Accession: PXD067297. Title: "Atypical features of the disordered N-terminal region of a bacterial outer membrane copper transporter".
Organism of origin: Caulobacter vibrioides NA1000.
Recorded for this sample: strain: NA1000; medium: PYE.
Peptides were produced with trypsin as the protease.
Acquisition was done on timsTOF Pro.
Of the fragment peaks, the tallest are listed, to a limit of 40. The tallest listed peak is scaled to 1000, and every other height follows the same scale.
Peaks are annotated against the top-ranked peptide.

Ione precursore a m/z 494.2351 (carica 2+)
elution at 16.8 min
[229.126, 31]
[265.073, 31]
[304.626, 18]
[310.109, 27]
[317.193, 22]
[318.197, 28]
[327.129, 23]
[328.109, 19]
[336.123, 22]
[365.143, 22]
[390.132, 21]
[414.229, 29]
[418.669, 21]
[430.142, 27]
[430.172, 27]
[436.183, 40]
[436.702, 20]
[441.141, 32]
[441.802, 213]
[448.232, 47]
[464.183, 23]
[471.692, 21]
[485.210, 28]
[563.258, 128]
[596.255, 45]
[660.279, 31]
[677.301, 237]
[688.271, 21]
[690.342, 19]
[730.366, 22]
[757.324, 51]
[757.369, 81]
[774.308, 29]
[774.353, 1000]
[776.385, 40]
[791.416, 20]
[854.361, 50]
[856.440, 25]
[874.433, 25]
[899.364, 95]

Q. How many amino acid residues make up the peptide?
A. 9 residues in total.

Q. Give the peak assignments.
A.
317.19  y3
448.23  y4
563.26  y5
677.30  y6
774.35  y7
229.13  y2-NH3
660.28  y6-NH3
757.32  y7-NH3
327.13  internal-PND

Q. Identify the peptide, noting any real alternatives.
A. VNPNDMAAR (prob. 0.99)

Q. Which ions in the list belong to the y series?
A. y3, y4, y5, y6 and y7.